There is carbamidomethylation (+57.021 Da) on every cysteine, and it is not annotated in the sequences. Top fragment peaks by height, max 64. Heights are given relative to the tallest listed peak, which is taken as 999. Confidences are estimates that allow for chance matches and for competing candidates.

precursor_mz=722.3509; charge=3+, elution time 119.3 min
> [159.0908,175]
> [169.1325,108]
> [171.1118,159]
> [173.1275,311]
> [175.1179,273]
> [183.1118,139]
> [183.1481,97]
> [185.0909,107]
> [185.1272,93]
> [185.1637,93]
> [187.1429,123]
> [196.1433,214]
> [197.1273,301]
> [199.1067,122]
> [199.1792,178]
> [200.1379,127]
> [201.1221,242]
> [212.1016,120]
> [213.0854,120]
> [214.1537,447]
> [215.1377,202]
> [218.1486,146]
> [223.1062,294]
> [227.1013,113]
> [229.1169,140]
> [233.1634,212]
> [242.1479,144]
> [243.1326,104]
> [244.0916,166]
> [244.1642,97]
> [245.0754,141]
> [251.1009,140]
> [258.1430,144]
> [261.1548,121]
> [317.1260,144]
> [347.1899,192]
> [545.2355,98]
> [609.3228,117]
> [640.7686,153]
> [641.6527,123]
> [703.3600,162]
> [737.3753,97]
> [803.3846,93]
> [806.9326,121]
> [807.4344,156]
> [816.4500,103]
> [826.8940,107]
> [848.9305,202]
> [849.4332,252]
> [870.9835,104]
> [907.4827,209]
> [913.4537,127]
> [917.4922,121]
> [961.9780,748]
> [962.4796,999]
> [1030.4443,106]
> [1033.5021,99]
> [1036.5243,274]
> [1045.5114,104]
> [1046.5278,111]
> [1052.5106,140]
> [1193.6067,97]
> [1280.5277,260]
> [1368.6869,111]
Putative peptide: MGQVEIEDQVEGLQYVAEK
Probability correct: 90%
Alternatives: nothing close
Chemical formula: C93H149N23O34S | Calculated monoisotopic mass: 2164.0358 Da | Bond coverage: 8 of 18 | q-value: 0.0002 | Source protein: dipeptidyl-peptidase IV (DPP9, A0A671ULT1) | Organism: Sparus aurata | Observed mass: 2164.031 Da | Order not shown by the fragments: M1-Q3, V4-E5, I6-Q9, G12-L13, Y15-V16, A17-K19
What each peak is:
> [159.0908,175] ?
> [169.1325,108] ?
> [171.1118,159] ?
> [173.1275,311] ?
> [175.1179,273] ?
> [183.1118,139] ?
> [183.1481,97] ?
> [185.0909,107] ?
> [185.1272,93] ?
> [185.1637,93] ?
> [187.1429,123] ?
> [196.1433,214] ?
> [197.1273,301] ?
> [199.1067,122] ?
> [199.1792,178] ?
> [200.1379,127] ?
> [201.1221,242] ?
> [212.1016,120] ?
> [213.0854,120] ?
> [214.1537,447] ?
> [215.1377,202] ?
> [218.1486,146] ?
> [223.1062,294] ?
> [227.1013,113] ?
> [229.1169,140] ?
> [233.1634,212] ?
> [242.1479,144] ?
> [243.1326,104] ?
> [244.0916,166] ?
> [244.1642,97] ?
> [245.0754,141] ?
> [251.1009,140] ?
> [258.1430,144] y(2)-18
> [261.1548,121] ?
> [317.1260,144] b(3)
> [347.1899,192] y(3)
> [545.2355,98] b(5)
> [609.3228,117] y(5)
> [640.7686,153] ?
> [641.6527,123] ?
> [703.3600,162] ?
> [737.3753,97] y(6)
> [803.3846,93] ?
> [806.9326,121] ?
> [807.4344,156] ?
> [816.4500,103] ?
> [826.8940,107] ?
> [848.9305,202] ?
> [849.4332,252] ?
> [870.9835,104] ?
> [907.4827,209] y(8)
> [913.4537,127] ?
> [917.4922,121] ?
> [961.9780,748] ?
> [962.4796,999] ?
> [1030.4443,106] b(9)
> [1033.5021,99] ?
> [1036.5243,274] y(9)
> [1045.5114,104] ?
> [1046.5278,111] ?
> [1052.5106,140] ?
> [1193.6067,97] ?
> [1280.5277,260] ?
> [1368.6869,111] ?

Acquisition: Sample: Sparus aurata. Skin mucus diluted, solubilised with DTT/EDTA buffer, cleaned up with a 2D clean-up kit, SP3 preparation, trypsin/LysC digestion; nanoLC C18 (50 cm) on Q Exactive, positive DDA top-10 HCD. Conditions of this sample: material: skin mucus; treatment: hypoxia. Peptides were generated by digestion with trypsin. These spectra were measured on Q Exactive.